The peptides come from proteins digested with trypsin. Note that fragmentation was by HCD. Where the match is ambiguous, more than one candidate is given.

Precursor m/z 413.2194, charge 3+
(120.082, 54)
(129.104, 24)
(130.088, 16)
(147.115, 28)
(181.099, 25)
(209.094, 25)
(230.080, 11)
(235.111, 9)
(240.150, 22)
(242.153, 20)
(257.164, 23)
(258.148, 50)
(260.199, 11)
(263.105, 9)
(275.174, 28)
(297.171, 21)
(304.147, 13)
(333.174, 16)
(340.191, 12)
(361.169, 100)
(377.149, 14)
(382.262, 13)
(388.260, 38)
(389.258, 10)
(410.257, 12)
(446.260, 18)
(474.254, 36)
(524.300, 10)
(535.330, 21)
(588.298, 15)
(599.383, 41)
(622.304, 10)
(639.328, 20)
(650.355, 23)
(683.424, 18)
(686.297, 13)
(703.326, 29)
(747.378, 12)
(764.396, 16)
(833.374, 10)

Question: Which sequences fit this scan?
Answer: RM(ox)GLNDFIQK
How sure: almost certain

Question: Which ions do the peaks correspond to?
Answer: imm(F) (120.08); y1-H2O (129.10); y1-NH3 (130.09); y1 (147.12); internal ND (230.08); internal DF-CO (235.11); b2-CH4SO (240.15); internal IQ (242.15); y2-H2O (257.16); y2-NH3 (258.15); internal DF (263.11); y2 (275.17); b3-CH4SO (297.17); b2 (304.15); a3 (333.17); b3 (361.17); internal NDF (377.15); y3 (388.26); b4-CH4SO (410.26); a4 (446.26); b4 (474.25); b5-CH4SO (524.30); y4 (535.33); b5 (588.30); b6-CH4SO (639.33); y5 (650.36); b6-NH3 (686.30); b6 (703.33); y6-NH3 (747.38); y6 (764.40); b7-NH3 (833.37)

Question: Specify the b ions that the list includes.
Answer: b2, b3, b4, b5 and b6.